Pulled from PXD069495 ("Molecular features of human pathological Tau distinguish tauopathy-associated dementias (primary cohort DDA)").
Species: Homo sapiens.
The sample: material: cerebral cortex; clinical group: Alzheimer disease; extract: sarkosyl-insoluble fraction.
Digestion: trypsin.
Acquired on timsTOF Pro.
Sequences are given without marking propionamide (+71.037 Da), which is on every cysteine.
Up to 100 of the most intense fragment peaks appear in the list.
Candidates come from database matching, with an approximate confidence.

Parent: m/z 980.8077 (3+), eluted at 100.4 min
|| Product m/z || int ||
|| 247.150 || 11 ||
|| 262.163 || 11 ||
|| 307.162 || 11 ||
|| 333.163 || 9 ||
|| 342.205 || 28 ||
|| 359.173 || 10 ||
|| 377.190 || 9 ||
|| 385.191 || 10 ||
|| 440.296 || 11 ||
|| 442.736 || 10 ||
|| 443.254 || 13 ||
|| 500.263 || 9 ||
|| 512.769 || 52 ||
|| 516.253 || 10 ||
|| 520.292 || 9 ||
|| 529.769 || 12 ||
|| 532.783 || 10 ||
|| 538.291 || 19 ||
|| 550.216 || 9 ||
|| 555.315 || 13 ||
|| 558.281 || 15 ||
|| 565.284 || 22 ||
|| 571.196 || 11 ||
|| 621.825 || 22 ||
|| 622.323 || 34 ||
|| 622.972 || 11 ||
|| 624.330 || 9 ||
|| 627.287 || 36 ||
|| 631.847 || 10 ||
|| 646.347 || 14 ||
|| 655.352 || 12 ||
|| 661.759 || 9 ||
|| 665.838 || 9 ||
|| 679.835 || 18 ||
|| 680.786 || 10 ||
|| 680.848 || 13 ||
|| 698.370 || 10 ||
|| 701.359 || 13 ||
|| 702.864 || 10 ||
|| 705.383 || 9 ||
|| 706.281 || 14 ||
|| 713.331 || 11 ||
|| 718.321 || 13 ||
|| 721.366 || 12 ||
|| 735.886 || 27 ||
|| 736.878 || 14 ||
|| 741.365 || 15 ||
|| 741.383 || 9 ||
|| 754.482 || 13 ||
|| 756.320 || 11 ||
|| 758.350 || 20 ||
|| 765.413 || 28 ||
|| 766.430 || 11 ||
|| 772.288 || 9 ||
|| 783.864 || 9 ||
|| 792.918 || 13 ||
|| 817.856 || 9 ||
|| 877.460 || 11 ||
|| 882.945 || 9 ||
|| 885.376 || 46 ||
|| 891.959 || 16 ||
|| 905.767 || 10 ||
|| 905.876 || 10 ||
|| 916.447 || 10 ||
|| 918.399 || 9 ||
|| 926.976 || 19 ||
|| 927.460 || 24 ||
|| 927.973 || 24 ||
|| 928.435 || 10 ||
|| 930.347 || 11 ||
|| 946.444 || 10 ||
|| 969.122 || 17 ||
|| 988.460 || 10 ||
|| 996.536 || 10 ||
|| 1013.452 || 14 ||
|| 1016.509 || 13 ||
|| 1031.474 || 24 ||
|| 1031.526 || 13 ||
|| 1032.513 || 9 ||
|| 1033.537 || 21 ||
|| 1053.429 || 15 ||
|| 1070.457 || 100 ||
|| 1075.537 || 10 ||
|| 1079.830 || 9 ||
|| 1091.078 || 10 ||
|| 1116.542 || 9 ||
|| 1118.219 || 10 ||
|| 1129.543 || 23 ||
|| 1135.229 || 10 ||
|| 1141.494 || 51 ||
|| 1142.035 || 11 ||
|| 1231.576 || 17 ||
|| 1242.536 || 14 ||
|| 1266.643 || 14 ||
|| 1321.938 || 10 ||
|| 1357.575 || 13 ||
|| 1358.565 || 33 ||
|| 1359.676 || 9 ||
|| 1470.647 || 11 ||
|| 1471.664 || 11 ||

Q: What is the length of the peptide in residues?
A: It contains 26 residues.

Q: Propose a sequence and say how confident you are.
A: QVVIDGETCLLDILDTAGQEEYSAMR
Chance of being right: 99%
Not ruled out: n/a

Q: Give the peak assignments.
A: 342.205 internal-LLD | 377.190 y3 | 538.291 b5-NH3 | 550.216 internal-QEEY | 555.315 b5 | 627.287 y5 | 741.383 b7 | 756.320 y6 | 783.864 y14-NH3^2+ | 885.376 y7 | 1013.452 y8 | 1053.429 y9-NH3 | 1070.457 y9 | 1129.543 b10 | 1141.494 y10 | 1242.536 y11 | 1357.575 y12 | 1470.647 y13

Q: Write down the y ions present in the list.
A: y3, y5, y6, y7, y8, y9, y10, y11, y12 and y13.

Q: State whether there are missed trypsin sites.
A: No.